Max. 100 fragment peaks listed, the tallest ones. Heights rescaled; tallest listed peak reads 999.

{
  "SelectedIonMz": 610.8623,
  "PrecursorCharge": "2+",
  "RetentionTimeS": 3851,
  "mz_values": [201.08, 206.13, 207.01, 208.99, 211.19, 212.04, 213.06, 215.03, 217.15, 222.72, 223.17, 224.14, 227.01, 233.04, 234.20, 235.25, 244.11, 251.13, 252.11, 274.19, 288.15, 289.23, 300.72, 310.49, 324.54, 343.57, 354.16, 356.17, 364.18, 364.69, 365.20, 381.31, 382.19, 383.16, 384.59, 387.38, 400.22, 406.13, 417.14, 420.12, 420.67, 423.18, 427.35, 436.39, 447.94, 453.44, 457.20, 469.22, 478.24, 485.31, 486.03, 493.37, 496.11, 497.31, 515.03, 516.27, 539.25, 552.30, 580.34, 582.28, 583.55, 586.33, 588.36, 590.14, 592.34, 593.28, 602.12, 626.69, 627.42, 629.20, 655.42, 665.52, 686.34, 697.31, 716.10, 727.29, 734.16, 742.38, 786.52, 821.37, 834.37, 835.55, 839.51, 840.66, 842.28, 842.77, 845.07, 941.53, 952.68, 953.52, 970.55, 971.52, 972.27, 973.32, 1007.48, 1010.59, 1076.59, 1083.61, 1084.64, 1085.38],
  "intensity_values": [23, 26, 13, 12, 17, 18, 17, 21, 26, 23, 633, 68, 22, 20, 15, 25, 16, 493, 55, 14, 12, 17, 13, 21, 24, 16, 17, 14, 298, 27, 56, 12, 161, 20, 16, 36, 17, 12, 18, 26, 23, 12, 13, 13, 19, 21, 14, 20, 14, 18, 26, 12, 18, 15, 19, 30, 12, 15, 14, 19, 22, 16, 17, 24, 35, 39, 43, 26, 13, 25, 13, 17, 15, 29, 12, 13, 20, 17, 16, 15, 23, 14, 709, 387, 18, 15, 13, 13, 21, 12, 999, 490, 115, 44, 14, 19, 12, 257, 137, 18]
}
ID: HLMPLLEIVR
Certainty: 70%
Other candidates: HIMPLLEIVR, 25%
These differ only by I and L, which have the same mass.
Precursor neutral mass: 1219.710 Da
Interpreted peaks for the first candidate:
y(8): 970.55
y(7): 839.51
a(2): 223.17
b(2): 251.13
y(8) iso1: 971.52
y(7) iso1: 840.66
b(3)-H2O: 364.18
y(9): 1083.61
b(3): 382.19
y(9) iso1: 1084.64
y(3): 387.38
b(5): 592.34
y(4): 516.27
b(7): 834.37
y(8)-H2O: 952.68
b(2)-H2O: 233.04
b(3) iso1: 383.16
b(7) iso1: 835.55

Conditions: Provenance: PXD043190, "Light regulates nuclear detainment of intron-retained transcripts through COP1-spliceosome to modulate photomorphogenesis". Derived from Arabidopsis thaliana. The sample: genotype: DCS6 overexpression (YFP tag); treatment: immunoprecipitation bait DCS6 (YFP tag). Digestion protease: trypsin. Mass spectrometer: Orbitrap Fusion. Fragmentation method: HCD. Low-resolution MS/MS; allow 0.5 m/z on fragment masses.